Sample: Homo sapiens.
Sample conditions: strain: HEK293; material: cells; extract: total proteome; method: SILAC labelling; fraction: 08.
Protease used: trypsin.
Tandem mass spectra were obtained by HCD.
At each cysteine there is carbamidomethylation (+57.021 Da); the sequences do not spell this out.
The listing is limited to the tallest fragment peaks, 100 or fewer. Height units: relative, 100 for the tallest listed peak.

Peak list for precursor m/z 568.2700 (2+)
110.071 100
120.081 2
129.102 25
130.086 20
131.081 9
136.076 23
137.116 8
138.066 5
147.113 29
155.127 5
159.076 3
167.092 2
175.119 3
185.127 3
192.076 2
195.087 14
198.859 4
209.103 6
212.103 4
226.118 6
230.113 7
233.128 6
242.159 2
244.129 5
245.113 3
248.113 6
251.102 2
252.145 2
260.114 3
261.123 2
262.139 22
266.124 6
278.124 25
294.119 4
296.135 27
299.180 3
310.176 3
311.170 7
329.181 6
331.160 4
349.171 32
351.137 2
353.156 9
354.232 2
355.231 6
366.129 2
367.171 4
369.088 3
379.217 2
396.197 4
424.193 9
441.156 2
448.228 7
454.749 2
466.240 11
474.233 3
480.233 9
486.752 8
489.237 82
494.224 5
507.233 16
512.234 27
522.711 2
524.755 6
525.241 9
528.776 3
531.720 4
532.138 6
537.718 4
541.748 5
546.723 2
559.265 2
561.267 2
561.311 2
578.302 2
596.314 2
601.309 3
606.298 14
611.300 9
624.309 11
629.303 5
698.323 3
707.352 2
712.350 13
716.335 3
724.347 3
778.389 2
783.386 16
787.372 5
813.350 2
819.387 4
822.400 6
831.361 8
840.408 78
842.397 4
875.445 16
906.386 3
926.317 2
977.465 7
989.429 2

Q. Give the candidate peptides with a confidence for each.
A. SAHGATVYSDK (confidence 0.99)

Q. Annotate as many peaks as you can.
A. {"110.071": "immonium H", "129.102": "y1-H2O", "130.086": "y1-NH3", "131.081": "a2", "136.076": "immonium Y", "147.113": "y1", "159.076": "b2", "167.092": "internal HG-CO", "195.087": "internal HG", "209.103": "internal AH", "212.103": "internal GAT-H2O", "230.113": "internal GAT", "244.129": "y2-H2O", "245.113": "y2-NH3", "251.102": "internal YS", "262.139": "y2", "266.124": "internal AHG", "278.124": "b3-H2O", "296.135": "b3", "329.181": "internal GATV", "331.160": "y3-H2O", "349.171": "y3", "353.156": "b4", "366.129": "internal YSD", "367.171": "internal HGAT", "396.197": "a5", "424.193": "b5", "480.233": "y9-H2O++", "489.237": "y9++", "494.224": "y4-H2O", "507.233": "b6-H2O", "512.234": "y4", "524.755": "y10++", "525.241": "b6", "559.265": "precursor-H2O++", "596.314": "a7", "606.298": "b7-H2O", "611.300": "y5", "624.309": "b7", "712.350": "y6", "783.386": "y7", "787.372": "b8", "822.400": "y8-H2O", "840.408": "y8", "977.465": "y9", "989.429": "b10"}